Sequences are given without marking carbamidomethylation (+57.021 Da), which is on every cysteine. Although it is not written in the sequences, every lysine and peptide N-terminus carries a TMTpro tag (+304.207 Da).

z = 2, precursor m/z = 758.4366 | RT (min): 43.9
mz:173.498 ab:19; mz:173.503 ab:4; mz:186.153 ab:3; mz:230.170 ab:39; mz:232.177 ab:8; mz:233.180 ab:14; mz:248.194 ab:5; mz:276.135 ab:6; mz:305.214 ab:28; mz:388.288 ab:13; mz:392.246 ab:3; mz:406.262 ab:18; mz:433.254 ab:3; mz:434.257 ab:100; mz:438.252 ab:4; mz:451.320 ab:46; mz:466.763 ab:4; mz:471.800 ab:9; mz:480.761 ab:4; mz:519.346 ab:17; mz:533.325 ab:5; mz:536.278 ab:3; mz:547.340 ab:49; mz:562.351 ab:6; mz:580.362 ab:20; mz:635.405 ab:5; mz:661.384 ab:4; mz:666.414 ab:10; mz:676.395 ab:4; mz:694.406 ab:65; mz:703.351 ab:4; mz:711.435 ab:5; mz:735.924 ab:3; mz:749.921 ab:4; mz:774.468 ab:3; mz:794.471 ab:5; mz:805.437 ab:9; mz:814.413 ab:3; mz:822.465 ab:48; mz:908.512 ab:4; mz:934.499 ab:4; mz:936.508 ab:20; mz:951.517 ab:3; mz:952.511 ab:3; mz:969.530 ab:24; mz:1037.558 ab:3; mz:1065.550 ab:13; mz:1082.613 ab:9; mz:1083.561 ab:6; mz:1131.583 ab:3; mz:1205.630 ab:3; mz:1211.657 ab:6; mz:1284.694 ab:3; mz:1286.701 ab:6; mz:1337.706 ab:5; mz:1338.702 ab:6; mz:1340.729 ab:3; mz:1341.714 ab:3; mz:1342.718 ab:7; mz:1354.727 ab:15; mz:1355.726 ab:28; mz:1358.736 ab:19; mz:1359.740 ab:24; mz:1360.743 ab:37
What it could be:
1. EIFQNEK [99%]
Formula: C56[13C]14H112N12[15N]4O20
Calculated monoisotopic mass: 1514.8590 Da
Precursor mass error: -0.2 ppm
Source protein: proton-translocating NAD(P)(+) transhydrogenase (Nnt, A0A8I6A0P0)
Protein positions: 119-125
Taxon: Rattus norvegicus
Order taken from the database: none
What each peak is:
451.320: y_1
580.362: y_2
969.530: y_5
1082.613: y_6
434.257: b_1
547.340: b_2
694.406: b_3
822.465: b_4
936.508: b_5
1065.550: b_6
562.351: y_2-H2O
951.517: y_5-H2O
952.511: y_5-NH3
676.395: b_3-H2O
805.437: b_4-NH3
406.262: a_1
519.346: a_2
666.414: a_3
794.471: a_4
908.512: a_5
1037.558: a_6
749.921: parent-NH3^2
276.135: int(FQ)
305.214: tag ion

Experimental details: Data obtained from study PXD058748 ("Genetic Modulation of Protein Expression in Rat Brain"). Sample origin: Rattus norvegicus. The sample: material: whole brain. The peptides come from proteins digested with trypsin. Precursors were fragmented using HCD; instrument: Orbitrap Fusion.